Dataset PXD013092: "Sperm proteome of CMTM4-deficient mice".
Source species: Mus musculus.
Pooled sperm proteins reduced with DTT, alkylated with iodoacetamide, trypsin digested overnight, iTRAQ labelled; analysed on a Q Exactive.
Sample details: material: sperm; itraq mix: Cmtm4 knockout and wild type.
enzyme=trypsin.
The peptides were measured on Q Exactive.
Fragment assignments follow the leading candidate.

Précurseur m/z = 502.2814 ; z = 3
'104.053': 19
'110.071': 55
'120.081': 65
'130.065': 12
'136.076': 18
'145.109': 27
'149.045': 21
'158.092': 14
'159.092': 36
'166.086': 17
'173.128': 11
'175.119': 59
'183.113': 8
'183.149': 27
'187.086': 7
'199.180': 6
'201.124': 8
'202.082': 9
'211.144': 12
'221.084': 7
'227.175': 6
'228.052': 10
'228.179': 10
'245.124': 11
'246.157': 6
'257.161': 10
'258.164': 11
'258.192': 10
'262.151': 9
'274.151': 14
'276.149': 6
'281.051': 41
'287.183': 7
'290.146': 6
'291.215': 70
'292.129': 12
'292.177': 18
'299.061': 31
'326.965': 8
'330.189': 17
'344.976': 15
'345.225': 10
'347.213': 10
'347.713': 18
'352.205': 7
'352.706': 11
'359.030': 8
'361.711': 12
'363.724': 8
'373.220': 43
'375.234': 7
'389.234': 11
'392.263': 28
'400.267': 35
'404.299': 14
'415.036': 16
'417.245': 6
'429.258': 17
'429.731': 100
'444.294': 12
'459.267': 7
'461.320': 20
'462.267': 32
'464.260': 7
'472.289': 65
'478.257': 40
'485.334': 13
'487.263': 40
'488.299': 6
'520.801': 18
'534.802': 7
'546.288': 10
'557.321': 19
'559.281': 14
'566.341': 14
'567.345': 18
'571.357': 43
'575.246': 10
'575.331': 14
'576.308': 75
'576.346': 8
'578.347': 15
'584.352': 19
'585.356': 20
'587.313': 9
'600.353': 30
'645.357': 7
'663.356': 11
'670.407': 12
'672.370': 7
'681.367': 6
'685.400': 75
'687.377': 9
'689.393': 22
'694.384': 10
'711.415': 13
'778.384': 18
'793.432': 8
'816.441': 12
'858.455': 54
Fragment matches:
ion	m/z
y(1)	175.12
y(2)	262.15
y(3)	375.23
y(4)	462.27
y(5)	576.31
y(6)	689.39
b(1)	274.15
b(2)	373.22
b(3)	472.29
b(4)	571.36
b(5)	685.40
b(6)	816.44
y(1)-NH3	158.09
y(2)-NH3	245.12
y(5)-NH3	559.28
y(6)-NH3	672.37
a(1)	246.16
a(2)	345.23
a(3)	444.29
immonium M	104.05
intact tag	145.11
Possible identities:
1) (+144.10)-EVVVNMLNSLSR (0.99)
Mods: an iTRAQ 4-plex tag on the N-terminus | Chemical formula: C61[13C]3H113N18[15N]O20S | From protein: Sperm microtubule inner protein 6 (SPMIP6, Q2MH31) | Position in protein: 158-169 | Protein's organism: Mus musculus | Observed mass: 1503.822 Da | Order taken from the database: none